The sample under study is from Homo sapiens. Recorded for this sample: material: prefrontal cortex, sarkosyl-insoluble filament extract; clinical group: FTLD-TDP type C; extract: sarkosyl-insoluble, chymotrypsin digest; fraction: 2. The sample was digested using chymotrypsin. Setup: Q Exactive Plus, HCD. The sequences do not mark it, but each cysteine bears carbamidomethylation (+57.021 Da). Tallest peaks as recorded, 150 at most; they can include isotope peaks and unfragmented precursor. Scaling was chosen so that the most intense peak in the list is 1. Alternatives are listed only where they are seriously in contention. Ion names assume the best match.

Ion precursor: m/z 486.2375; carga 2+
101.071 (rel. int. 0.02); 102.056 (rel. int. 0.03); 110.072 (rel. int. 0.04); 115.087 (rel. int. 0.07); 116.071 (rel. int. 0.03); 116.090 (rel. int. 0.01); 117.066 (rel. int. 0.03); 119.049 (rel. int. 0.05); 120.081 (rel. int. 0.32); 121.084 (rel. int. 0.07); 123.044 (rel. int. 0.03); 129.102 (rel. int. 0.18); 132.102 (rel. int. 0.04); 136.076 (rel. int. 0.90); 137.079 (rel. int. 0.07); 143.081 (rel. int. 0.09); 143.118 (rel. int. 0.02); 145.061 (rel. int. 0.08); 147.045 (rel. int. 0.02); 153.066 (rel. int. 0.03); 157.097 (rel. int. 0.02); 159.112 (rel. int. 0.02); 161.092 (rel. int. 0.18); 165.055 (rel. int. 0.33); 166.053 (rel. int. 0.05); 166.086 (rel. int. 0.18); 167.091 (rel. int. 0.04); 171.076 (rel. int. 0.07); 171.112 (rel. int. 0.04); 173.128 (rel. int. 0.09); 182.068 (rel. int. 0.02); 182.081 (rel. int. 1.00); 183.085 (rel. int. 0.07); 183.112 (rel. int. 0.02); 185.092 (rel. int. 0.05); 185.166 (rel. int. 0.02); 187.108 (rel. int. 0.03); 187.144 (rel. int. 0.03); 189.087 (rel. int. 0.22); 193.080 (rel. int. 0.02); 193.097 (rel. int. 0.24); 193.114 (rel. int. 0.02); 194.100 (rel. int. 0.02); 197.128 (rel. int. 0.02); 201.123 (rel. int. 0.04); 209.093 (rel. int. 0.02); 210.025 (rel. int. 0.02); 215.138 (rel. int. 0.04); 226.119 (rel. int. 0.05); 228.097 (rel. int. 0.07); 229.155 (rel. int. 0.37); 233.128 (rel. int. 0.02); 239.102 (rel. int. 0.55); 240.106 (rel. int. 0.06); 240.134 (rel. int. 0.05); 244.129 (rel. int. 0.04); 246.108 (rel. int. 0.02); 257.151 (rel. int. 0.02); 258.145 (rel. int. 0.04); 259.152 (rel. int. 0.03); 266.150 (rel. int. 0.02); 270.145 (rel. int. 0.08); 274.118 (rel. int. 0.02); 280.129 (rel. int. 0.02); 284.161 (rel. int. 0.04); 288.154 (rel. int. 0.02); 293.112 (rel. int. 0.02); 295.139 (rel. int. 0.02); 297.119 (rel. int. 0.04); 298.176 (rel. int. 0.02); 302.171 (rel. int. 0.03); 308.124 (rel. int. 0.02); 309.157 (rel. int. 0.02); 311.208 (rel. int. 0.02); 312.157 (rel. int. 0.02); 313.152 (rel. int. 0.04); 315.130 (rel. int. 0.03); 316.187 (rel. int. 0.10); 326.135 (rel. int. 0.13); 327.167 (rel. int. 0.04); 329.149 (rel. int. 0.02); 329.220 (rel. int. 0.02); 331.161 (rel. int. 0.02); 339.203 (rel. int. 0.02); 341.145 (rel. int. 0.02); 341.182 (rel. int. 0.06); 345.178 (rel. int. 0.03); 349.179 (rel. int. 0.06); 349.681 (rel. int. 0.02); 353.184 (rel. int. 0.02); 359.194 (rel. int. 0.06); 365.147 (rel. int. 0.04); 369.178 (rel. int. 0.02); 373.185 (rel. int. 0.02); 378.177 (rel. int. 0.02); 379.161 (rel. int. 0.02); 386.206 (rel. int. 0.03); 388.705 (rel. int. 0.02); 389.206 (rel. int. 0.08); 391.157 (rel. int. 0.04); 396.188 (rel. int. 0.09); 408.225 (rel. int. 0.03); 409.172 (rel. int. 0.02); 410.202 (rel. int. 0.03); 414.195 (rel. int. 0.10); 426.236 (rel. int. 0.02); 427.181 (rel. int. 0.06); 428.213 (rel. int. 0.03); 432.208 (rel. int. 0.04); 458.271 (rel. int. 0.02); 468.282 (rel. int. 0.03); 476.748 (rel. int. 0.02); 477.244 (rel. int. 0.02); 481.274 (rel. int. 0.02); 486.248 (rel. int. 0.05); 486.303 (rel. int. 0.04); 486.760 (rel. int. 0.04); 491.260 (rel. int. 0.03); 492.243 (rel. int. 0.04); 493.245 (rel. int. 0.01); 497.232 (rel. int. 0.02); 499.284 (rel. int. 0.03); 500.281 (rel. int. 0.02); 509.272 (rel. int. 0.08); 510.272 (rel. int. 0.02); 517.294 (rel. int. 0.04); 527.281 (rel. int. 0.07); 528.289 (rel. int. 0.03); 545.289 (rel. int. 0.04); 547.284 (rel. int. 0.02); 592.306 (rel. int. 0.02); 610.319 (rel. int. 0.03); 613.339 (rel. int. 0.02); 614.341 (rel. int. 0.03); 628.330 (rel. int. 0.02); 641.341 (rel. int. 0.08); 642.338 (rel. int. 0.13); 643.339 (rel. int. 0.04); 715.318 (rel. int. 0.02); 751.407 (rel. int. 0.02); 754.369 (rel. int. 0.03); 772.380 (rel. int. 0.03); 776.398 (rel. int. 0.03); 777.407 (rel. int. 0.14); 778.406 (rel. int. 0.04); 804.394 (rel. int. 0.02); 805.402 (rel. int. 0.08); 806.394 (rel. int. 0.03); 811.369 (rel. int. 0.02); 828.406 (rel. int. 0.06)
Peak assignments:
182.081,y1 +Y
239.102,y2 +G
326.135,y3 +S
427.181,y4 +T
189.087,b2 +TS
288.154,b3 +V
345.178,b4 +G
432.208,b5 +S
545.289,b6 +I
308.124,y3-H2O
409.172,y4-H2O
171.076,b2-H2O
270.145,b3-H2O
327.167,b4-H2O
414.195,b5-H2O
527.281,b6-H2O
628.330,b7-H2O
772.380,b9-H2O
161.092,a2
517.294,a6
117.066,GS-CO internal
129.102,VG-CO internal
145.061,GS internal
157.097,VG internal
159.112,SV-CO internal
173.128,SI-CO internal
183.112,SI-H2O internal
187.108,SV internal
187.144,IT-CO internal
197.128,IT-H2O internal
201.123,SI internal
215.138,IT internal
226.119,SVG-H2O internal
228.097,TSG-H2O internal
240.134,GSI-H2O internal
244.129,SVG internal
246.108,TSG internal
258.145,GSI internal
284.161,SIT-H2O internal
302.171,SIT internal
331.161,SVGS internal
359.194,GSIT internal
136.076,imm. Y
137.079,imm. Y M+1
183.085,y1 M+1
240.106,y2 M+1
528.289,b6-H2O M+1
First choice: TSVGSITSGY
Confidence in the match: firm, 99%
Mods: none
Theoretical neutral mass: 970.4607 Da
Precursor mass error: -0.3 ppm
Explained intensity: 50%
Cleavages seen: 8 of 9
Protein: Neurofilament light polypeptide (NEFL, P07196)
Precursor neutral mass: 970.460 Da
Residues the ladder does not order: T1-S2